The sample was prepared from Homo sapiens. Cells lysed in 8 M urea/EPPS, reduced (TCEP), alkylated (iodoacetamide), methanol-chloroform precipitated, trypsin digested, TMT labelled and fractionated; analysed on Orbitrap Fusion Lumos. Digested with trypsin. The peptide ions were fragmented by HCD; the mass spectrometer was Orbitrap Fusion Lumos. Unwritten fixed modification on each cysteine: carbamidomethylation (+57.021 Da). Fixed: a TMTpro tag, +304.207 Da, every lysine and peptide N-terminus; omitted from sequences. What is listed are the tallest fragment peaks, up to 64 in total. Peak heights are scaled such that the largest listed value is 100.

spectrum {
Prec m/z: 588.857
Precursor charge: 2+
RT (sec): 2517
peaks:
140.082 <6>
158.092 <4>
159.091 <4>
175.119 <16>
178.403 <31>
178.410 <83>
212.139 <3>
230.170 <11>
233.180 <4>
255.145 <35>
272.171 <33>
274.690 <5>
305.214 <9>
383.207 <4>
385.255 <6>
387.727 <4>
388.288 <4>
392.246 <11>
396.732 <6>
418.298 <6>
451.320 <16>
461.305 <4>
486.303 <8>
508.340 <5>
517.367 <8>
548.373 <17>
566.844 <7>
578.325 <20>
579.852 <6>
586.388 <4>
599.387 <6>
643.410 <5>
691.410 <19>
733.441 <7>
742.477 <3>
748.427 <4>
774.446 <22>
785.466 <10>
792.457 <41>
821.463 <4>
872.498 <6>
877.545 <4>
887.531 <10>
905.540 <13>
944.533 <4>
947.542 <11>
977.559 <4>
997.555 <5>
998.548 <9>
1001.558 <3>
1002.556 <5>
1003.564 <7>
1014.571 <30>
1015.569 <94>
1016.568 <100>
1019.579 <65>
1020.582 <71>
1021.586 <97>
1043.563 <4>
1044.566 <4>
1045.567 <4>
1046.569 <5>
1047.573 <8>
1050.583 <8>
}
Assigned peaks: y1 +R (175.119) | y2 +P (272.171) | y3 +I (385.255) | y4 +T (486.303) | y5 +I (599.387) | y6 +W (785.466) | b1 +S (392.246) | b2 +W (578.325) | b3 +I (691.410) | b4 +T (792.457) | b5 +I (905.540) | y1-NH3 (158.092) | y2-NH3 (255.145) | b4-H2O (774.446) | b5-H2O (887.531) | a5 (877.545) | precursor-H2O^2 (579.852) | imm W (159.091) | intact tag (305.214)
Plausible peptides: {"SWITIPR": "almost certain"}
Modified residues: only the fixed ones
Share of listed intensity explained: 26%
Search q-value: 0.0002
Source protein: Centromere protein C (CENPC, Q03188)
Precursor neutral mass: 1175.699 Da
Stretches of unproven order: none